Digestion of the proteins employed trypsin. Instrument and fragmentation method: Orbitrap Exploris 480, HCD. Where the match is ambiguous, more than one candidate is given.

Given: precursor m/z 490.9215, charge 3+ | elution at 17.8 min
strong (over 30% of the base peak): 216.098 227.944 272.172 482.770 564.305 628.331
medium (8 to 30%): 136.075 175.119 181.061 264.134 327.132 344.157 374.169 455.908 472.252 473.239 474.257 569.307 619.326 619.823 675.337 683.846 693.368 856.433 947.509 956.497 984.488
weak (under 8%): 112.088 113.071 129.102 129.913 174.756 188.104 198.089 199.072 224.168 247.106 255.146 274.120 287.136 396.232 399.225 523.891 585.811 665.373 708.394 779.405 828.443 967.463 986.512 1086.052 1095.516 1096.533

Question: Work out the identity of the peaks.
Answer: 175.119 [y1] | 272.172 [y2] | 472.252 [y4] | 569.307 [y5] | 482.770 [y9++] | 564.305 [y10++] | 628.331 [y11++] | 216.098 [b2] | 344.157 [b3] | 255.146 [y2-NH3] | 947.509 [y9-NH3] | 474.257 [y9-NH3++] | 619.326 [y11-H2O++] | 619.823 [y11-NH3++] | 683.846 [y12-NH3++] | 198.089 [b2-H2O] | 199.072 [b2-NH3] | 327.132 [b3-NH3] | 188.104 [a2] | 112.088 [imm(R-NH3)] | 136.075 [imm(Y)]

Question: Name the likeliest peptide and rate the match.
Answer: SQQYPAARPAEPR
Match probability: 99%

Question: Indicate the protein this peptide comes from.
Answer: cGMP-dependent 3',5'-cyclic phosphodiesterase (Pde2a, Q922S4, Mus musculus), residues 13 to 25 (shared; other genes: 1).

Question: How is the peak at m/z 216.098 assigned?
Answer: What appears at m/z 216.098 is b2, namely the first 2 residues (SQ), charge 1+.